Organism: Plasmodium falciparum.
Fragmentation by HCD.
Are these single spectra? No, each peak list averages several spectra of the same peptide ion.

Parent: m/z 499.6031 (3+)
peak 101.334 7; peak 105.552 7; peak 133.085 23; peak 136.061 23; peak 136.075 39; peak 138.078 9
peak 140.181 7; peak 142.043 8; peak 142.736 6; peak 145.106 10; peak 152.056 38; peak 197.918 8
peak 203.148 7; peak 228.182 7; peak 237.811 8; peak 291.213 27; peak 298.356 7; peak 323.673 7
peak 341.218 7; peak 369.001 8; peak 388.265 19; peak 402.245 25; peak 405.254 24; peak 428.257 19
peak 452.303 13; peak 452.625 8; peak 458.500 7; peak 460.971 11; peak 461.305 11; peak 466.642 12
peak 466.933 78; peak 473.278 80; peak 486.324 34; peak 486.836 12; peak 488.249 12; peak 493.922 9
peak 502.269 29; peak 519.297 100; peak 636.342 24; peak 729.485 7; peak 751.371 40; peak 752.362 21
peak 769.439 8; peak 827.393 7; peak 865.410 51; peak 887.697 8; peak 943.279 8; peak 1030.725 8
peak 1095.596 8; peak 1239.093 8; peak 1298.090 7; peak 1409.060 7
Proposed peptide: (itraq4)-GSLAYDNINNK(itraq4)
Estimated probability: 99%
Mods: an iTRAQ 4-plex tag on the N-terminus and an iTRAQ 4-plex tag on K11
Chemical formula: C59[13C]6H105N17[15N]2O21
Calculated monoisotopic mass: 1495.7874 Da
Backbone bonds with an ion: 8 of 10
Peak labels: y1 = 291.213 | y2 = 405.254 | y3 = 519.297 | b3 = 402.245 | b4 = 473.278 | b5 = 636.342 | b6 = 751.371 | b7 = 865.410 | y3-NH3 = 502.269 | precursor-NH3^3 = 493.922 | immonium Y = 136.075 | tag ion = 145.106 | b6+i = 752.362